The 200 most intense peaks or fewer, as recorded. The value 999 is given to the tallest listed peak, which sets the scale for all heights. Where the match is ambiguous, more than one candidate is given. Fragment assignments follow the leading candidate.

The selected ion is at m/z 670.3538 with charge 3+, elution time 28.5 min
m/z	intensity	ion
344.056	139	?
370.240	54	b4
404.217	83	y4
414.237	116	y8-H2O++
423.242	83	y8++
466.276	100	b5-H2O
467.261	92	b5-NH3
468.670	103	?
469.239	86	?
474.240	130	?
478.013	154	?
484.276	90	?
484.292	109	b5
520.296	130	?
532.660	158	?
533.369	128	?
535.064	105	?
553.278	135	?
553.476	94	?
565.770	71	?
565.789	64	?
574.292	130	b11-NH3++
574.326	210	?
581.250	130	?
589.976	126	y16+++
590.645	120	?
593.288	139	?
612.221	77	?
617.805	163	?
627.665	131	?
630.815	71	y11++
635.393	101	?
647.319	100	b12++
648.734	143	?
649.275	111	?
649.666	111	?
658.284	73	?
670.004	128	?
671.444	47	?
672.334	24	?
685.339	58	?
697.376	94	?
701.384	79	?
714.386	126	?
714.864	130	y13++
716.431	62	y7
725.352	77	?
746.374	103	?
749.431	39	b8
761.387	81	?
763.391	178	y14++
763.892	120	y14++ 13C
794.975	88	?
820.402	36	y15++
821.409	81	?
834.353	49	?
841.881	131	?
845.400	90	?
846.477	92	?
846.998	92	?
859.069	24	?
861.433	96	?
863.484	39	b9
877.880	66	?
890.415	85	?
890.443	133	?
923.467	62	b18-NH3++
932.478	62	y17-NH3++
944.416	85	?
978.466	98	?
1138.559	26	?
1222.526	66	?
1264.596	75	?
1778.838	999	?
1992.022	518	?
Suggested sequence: AGIKNPPANWDELKADAAK
P(correct): 90%
Elemental formula: C89H141N25O28 | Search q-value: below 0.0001 | Precursor neutral mass: 2008.040 Da

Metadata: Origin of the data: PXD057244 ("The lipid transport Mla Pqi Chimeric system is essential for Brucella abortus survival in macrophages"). The specimen is from Brucella abortus. Experimental condition: material: cell lysate; extract: Strep-tag affinity pull-down of MpcA (MagStrep XT beads). Digestion was done with trypsin. Measurements were performed with timsTOF Pro as the instrument.